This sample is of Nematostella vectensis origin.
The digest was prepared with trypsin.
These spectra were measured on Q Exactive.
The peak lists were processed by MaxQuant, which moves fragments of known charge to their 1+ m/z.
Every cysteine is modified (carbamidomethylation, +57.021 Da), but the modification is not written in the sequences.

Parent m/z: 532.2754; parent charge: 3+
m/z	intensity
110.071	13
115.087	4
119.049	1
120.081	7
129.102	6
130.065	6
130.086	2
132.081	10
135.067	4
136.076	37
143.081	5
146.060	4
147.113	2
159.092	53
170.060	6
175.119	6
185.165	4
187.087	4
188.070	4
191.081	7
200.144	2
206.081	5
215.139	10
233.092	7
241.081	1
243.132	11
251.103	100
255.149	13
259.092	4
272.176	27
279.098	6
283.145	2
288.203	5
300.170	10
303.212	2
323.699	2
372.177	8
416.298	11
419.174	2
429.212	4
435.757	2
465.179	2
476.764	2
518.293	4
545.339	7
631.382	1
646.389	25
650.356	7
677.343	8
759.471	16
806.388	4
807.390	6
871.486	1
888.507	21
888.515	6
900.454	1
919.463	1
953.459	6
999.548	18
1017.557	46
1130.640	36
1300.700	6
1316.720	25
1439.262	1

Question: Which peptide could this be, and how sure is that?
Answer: DYWLEELTELRK, almost certain

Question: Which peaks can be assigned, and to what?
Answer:
m/z 129.102: y1-H2O
m/z 130.086: y1-NH3
m/z 136.076: imm. Y
m/z 147.113: y1
m/z 159.092: imm. W
m/z 215.139: internal-LT
m/z 241.081: internal-EE-H2O
m/z 243.132: internal-LE
m/z 251.103: a2
m/z 259.092: internal-EE
m/z 272.176: internal-WL-CO
m/z 279.098: b2
m/z 300.170: internal-WL
m/z 303.212: y2
m/z 323.699: y5^2
m/z 372.177: internal-LEE
m/z 416.298: y3
m/z 429.212: internal-WLE
m/z 435.757: y7-H2O^2
m/z 465.179: b3
m/z 545.339: y4
m/z 646.389: y5
m/z 650.356: y10-NH3^2
m/z 759.471: y6
m/z 871.486: y7-NH3
m/z 888.515: y7
m/z 999.548: y8-H2O
m/z 1017.557: y8
m/z 1130.640: y9
m/z 1316.720: y10

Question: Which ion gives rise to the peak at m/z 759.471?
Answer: m/z 759.471 is y6: the last 6 residues (LTELRK), charge 1+.

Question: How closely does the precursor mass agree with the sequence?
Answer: Against the calculated m/z of 532.2752, the error is +0.3 ppm.

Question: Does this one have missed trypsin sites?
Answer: 1 missed: after R11.

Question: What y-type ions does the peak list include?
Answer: y1, y2, y3, y4, y5, y6, y7, y8, y9 and y10.